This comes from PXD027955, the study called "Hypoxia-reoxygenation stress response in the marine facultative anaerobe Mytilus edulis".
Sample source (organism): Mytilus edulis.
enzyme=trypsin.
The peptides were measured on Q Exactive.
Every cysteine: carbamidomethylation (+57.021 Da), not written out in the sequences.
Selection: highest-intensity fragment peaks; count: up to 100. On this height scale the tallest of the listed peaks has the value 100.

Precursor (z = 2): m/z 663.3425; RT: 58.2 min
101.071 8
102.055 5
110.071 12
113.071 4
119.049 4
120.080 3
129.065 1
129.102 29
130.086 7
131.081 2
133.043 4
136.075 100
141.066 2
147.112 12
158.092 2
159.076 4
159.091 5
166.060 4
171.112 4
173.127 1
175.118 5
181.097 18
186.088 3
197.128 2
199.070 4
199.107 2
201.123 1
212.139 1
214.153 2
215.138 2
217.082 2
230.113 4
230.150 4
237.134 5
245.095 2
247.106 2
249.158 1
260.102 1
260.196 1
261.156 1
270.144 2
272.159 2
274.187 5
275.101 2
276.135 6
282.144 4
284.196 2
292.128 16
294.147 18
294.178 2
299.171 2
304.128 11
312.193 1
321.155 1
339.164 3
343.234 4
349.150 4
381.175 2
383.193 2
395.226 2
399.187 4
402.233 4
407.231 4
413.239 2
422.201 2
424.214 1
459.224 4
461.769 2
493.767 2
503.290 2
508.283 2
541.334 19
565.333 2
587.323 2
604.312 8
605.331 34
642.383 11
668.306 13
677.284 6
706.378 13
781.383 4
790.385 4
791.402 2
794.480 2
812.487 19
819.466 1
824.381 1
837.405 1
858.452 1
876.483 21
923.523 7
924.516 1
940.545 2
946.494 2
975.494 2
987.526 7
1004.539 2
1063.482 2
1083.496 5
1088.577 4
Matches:
1) GTYQGLTPTIM(ox)K: almost certain, 99%
Formula: C58H96N14O19S
Error: +0.6 ppm
Matched intensity: 68%
Cleavages seen: 10 of 11
Protein match: Citrate transport protein (MEDL_48288, A0A8S3TWG4)
Taxon: Mytilus edulis
Residues whose order the peaks leave open: G1-T2
Assigned peaks:
y1 +K 147.112
y2 +M(ox) 294.147
y3 +I 407.231
y4 +T 508.283
y5 +P 605.331
y6 +T 706.378
y7 +L 819.466
y8 +G 876.483
y9 +Q 1004.539
b2 +GT 159.076
y1-H2O 129.102
y1-NH3 130.086
y2-CH4SO 230.150
y2-H2O 276.135
y3-CH4SO 343.234
y5-CH4SO 541.334
y5-H2O 587.323
y6-CH4SO 642.383
y8-CH4SO 812.487
y9-CH4SO 940.545
y9-H2O²⁺ 493.767
b2-H2O 141.066
b3-H2O 304.128
a2 131.081
QG-CO internal 158.092
GL internal 171.112
TP-H2O internal 181.097
QG internal 186.088
LT-H2O internal 197.128
TP internal 199.107
LT internal 215.138
GLT internal 272.159
YQ internal 292.128
LTP-H2O internal 294.178
QGL internal 299.171
LTP internal 312.193
YQG internal 349.150
LTPT internal 413.239
PTIM(ox) internal 459.224
imm(Q) 101.071
imm(Y) 136.075